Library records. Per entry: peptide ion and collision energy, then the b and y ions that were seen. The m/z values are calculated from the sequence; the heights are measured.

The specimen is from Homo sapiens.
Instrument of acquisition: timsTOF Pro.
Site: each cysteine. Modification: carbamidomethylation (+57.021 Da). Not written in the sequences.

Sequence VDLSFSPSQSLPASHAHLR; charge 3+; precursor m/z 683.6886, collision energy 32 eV
BEGIN PEAKS
mz: 215.103; intensity: 14; ann: b2
mz: 288.203; intensity: 14; ann: y2
mz: 328.187; intensity: 10; ann: b3
mz: 360.699; intensity: 19; ann: y6++
mz: 415.219; intensity: 24; ann: b4
mz: 425.262; intensity: 16; ann: y3
mz: 444.744; intensity: 18; ann: y8++
mz: 496.299; intensity: 19; ann: y4
mz: 501.286; intensity: 13; ann: y9++
mz: 544.802; intensity: 14; ann: y10++
mz: 562.287; intensity: 10; ann: b5
mz: 608.831; intensity: 11; ann: y11++
mz: 633.358; intensity: 19; ann: y5
mz: 649.319; intensity: 14; ann: b6
mz: 652.347; intensity: 13; ann: y12++
mz: 700.873; intensity: 90; ann: y13++
mz: 720.390; intensity: 11; ann: y6
mz: 744.389; intensity: 75; ann: y14++
mz: 746.372; intensity: 13; ann: b7
mz: 791.427; intensity: 31; ann: y7
mz: 817.924; intensity: 45; ann: y15++
mz: 833.404; intensity: 8; ann: b8
mz: 861.440; intensity: 21; ann: y16++
mz: 888.480; intensity: 100; ann: y8
mz: 917.982; intensity: 33; ann: y17++
mz: 961.463; intensity: 13; ann: b9
mz: 975.495; intensity: 56; ann: y18++
mz: 1001.564; intensity: 15; ann: y9
mz: 1088.596; intensity: 13; ann: y10
mz: 1216.655; intensity: 1; ann: y11
mz: 1303.687; intensity: 11; ann: y12
mz: 1400.739; intensity: 12; ann: y13
mz: 1416.701; intensity: 1; ann: b14
mz: 1487.771; intensity: 10; ann: y14
END PEAKS

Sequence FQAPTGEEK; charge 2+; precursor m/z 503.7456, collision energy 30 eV
BEGIN PEAKS
mz: 462.219; intensity: 51; ann: y4
mz: 563.267; intensity: 72; ann: y5
mz: 660.320; intensity: 60; ann: y6
mz: 731.336; intensity: 35; ann: b7
mz: 731.357; intensity: 100; ann: y7
mz: 859.416; intensity: 43; ann: y8
END PEAKS

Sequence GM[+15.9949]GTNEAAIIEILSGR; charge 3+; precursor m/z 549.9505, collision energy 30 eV
BEGIN PEAKS
mz: 432.257; intensity: 17; ann: y4
mz: 477.176; intensity: 36; ann: b5
mz: 545.341; intensity: 57; ann: y5
mz: 606.219; intensity: 63; ann: b6
mz: 674.383; intensity: 100; ann: y6
mz: 677.256; intensity: 54; ann: b7
mz: 748.293; intensity: 46; ann: b8
mz: 787.467; intensity: 60; ann: y7
mz: 861.377; intensity: 28; ann: b9
mz: 900.551; intensity: 59; ann: y8
mz: 971.588; intensity: 66; ann: y9
END PEAKS

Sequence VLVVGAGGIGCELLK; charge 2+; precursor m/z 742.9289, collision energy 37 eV
BEGIN PEAKS
mz: 213.160; intensity: 48; ann: b2
mz: 312.228; intensity: 43; ann: b3
mz: 411.297; intensity: 14; ann: b4
mz: 502.324; intensity: 37; ann: y4
mz: 539.355; intensity: 63; ann: b6
mz: 653.398; intensity: 28; ann: b8
mz: 662.354; intensity: 41; ann: y5
mz: 719.376; intensity: 48; ann: y6
mz: 766.482; intensity: 52; ann: b9
mz: 832.460; intensity: 32; ann: y7
mz: 889.481; intensity: 9; ann: y8
mz: 946.503; intensity: 70; ann: y9
mz: 1017.540; intensity: 33; ann: y10
mz: 1074.561; intensity: 100; ann: y11
mz: 1173.630; intensity: 49; ann: y12
mz: 1225.661; intensity: 4; ann: b13
mz: 1272.698; intensity: 24; ann: y13
END PEAKS

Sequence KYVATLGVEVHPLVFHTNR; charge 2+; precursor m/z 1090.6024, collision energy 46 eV
BEGIN PEAKS
mz: 390.210; intensity: 100; ann: y3
mz: 462.271; intensity: 88; ann: b4
mz: 676.403; intensity: 50; ann: b6
mz: 961.535; intensity: 79; ann: b9
mz: 983.542; intensity: 62; ann: y8
END PEAKS

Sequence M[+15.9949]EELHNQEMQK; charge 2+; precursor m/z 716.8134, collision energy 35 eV
BEGIN PEAKS
mz: 277.085; intensity: 94; ann: b2
mz: 406.212; intensity: 100; ann: y3
mz: 519.212; intensity: 94; ann: b4
mz: 535.254; intensity: 72; ann: y4
mz: 663.313; intensity: 61; ann: y5
mz: 777.356; intensity: 47; ann: y6
mz: 898.372; intensity: 67; ann: b7
mz: 914.415; intensity: 23; ann: y7
mz: 1027.415; intensity: 42; ann: b8
mz: 1027.499; intensity: 49; ann: y8
mz: 1158.455; intensity: 57; ann: b9
mz: 1286.514; intensity: 81; ann: b10
END PEAKS

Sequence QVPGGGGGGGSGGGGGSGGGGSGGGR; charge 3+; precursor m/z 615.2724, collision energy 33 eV
BEGIN PEAKS
mz: 433.215; intensity: 81; ann: y5
mz: 490.237; intensity: 100; ann: y6
mz: 547.258; intensity: 8; ann: y7
mz: 604.280; intensity: 69; ann: y8
mz: 661.301; intensity: 47; ann: y9
mz: 748.333; intensity: 38; ann: y10
mz: 805.355; intensity: 71; ann: y11
mz: 862.376; intensity: 79; ann: y12
mz: 982.434; intensity: 43; ann: b14
mz: 1033.441; intensity: 55; ann: y15
END PEAKS

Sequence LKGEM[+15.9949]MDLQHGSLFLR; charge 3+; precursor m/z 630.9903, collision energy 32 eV
BEGIN PEAKS
mz: 242.186; intensity: 62; ann: b2
mz: 415.238; intensity: 27; ann: y7++
mz: 435.271; intensity: 3; ann: y3
mz: 575.286; intensity: 18; ann: b5
mz: 593.322; intensity: 32; ann: y10++
mz: 600.281; intensity: 34; ann: b10++
mz: 628.792; intensity: 38; ann: b11++
mz: 635.388; intensity: 29; ann: y5
mz: 692.409; intensity: 100; ann: y6
mz: 706.326; intensity: 50; ann: b6
mz: 732.360; intensity: 26; ann: y12++
mz: 796.882; intensity: 34; ann: y13++
mz: 802.384; intensity: 41; ann: b14++
mz: 821.353; intensity: 8; ann: b7
mz: 825.392; intensity: 45; ann: y14++
mz: 829.468; intensity: 60; ann: y7
mz: 934.437; intensity: 20; ann: b8
mz: 957.526; intensity: 29; ann: y8
mz: 1062.496; intensity: 14; ann: b9
mz: 1185.637; intensity: 24; ann: y10
mz: 1316.678; intensity: 15; ann: y11
END PEAKS

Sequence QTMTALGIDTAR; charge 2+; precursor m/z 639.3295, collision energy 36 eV
BEGIN PEAKS
mz: 347.204; intensity: 27; ann: y3
mz: 361.154; intensity: 35; ann: b3
mz: 462.202; intensity: 62; ann: b4
mz: 462.231; intensity: 55; ann: y4
mz: 533.239; intensity: 46; ann: b5
mz: 575.315; intensity: 49; ann: y5
mz: 632.336; intensity: 100; ann: y6
mz: 745.420; intensity: 57; ann: y7
mz: 816.428; intensity: 60; ann: b8
mz: 816.457; intensity: 93; ann: y8
mz: 917.505; intensity: 67; ann: y9
mz: 1048.546; intensity: 37; ann: y10
mz: 1149.593; intensity: 38; ann: y11
END PEAKS

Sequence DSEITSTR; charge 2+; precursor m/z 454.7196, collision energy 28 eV
BEGIN PEAKS
mz: 363.199; intensity: 74; ann: y3
mz: 464.246; intensity: 35; ann: y4
mz: 577.330; intensity: 48; ann: y5
mz: 706.373; intensity: 100; ann: y6
mz: 793.405; intensity: 30; ann: y7
END PEAKS